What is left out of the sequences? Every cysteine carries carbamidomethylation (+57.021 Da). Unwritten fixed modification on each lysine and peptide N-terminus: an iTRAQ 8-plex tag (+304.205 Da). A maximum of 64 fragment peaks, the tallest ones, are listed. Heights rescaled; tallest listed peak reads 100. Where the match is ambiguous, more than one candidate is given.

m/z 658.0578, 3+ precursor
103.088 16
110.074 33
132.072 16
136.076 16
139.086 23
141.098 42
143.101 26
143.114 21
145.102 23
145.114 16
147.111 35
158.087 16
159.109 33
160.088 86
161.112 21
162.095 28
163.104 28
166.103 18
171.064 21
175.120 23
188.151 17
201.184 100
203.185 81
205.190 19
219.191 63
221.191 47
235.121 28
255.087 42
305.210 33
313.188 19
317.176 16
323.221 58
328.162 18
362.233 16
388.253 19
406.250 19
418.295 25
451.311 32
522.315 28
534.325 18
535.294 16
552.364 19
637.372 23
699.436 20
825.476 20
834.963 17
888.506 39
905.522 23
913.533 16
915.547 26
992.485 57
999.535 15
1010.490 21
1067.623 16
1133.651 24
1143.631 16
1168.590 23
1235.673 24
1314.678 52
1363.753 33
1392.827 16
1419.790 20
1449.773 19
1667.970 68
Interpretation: TETIRPASIFTK, probability 90%
Chemical formula: C75[13C]14H150N22[15N]2O25
Monoisotopic mass: 1971.1614 Da
Error: -5.0 ppm
Matched intensity: 15%
Bond coverage: 6 of 11
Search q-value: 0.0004
Protein match: Carnitine O-palmitoyltransferase 2, mitochondrial (Cpt2, P52825)
Location: 499-510
Observed mass: 1971.152 Da
Stretches of unproven order: T3-R5, P6-I9
Annotation: 451.31 [y1] | 552.36 [y2] | 699.44 [y3] | 1067.62 [y7] | 534.33 [y7^2+] | 406.25 [b1] | 535.29 [b2] | 905.52 [b5] | 637.37 [b9^2+] | 888.51 [b5-NH3] | 1143.63 [b8-NH3] | 305.21 [whole tag]

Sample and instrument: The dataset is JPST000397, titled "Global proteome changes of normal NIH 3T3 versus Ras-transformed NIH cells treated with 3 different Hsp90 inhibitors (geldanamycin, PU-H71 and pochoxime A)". Species sampled: Mus musculus. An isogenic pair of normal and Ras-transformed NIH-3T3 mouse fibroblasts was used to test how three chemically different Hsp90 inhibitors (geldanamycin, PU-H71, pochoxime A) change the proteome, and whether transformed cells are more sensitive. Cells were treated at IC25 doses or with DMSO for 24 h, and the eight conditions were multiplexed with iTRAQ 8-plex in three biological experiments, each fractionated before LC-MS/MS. Experimental condition: material: cultured fibroblast cells; time: 24 h treatment; medium: DMEM with 10% fetal bovine serum; mixed in run: normal NIH-3T3 and Ras-transformed NIH-3T3 cells treated with vehicle (DMSO), geldanamycin, PU-H71 or pochoxime A. The proteins were cleaved with trypsin. For these measurements the instrument was TripleTOF 5600.